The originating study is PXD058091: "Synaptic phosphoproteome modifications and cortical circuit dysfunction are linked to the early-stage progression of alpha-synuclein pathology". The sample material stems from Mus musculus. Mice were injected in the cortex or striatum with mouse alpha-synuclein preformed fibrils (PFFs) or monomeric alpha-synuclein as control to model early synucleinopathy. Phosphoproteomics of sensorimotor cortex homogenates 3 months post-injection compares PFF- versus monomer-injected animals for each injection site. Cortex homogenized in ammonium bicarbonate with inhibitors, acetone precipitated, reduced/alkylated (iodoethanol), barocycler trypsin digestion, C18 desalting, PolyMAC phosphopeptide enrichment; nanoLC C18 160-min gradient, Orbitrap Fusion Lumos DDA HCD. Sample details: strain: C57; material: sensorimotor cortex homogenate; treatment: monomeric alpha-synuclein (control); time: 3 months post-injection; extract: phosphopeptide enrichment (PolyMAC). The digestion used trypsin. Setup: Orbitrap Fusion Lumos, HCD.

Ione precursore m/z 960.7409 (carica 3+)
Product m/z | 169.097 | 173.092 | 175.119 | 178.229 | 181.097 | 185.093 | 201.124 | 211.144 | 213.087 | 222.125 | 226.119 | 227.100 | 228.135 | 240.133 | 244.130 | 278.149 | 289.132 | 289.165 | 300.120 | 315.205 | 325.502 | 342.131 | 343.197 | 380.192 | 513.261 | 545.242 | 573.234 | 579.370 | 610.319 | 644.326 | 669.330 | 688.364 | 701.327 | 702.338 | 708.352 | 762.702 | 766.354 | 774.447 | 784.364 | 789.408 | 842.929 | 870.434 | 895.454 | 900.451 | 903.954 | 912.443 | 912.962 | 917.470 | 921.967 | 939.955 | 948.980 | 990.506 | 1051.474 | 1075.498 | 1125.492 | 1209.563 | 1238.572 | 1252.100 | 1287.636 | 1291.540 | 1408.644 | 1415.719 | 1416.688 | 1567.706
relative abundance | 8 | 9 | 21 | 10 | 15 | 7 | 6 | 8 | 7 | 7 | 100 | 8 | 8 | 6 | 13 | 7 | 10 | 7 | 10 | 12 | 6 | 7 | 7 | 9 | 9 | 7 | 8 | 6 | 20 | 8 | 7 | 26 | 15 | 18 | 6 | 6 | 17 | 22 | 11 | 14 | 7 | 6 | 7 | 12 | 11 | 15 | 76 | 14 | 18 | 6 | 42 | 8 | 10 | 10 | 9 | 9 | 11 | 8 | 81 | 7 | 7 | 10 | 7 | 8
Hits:
1. T[Phospho]PEDIS[Phospho]T[Phospho]PPEGTKPC[Carbamidomethyl]LQTPVTSER [85%]
Chemical formula: C111H185N30O51P3S | Explained intensity: 32% | Bonds covered: 8 of 23 | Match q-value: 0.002 | Protein match: Ankyrin-2 (Ank2, Q8C8R3) | Residues: 3739-3762 | Observed mass: 2879.201 Da | Order not shown by the fragments: T1-T7, P9-T12, P14-L16, P19-E23
Annotated peaks:
mz,ion
175.119,y1
181.097,b2-H3PO4
342.131,PED internal
343.197,LQT internal
610.319,PPEGTK internal
644.326,y11^2
688.364,y6
789.408,y7
842.929,y15-H2O^2
900.451,y16^2
917.470,y8
948.980,y17^2
990.506,y18-H3PO4^2
1287.636,y11
1415.719,y12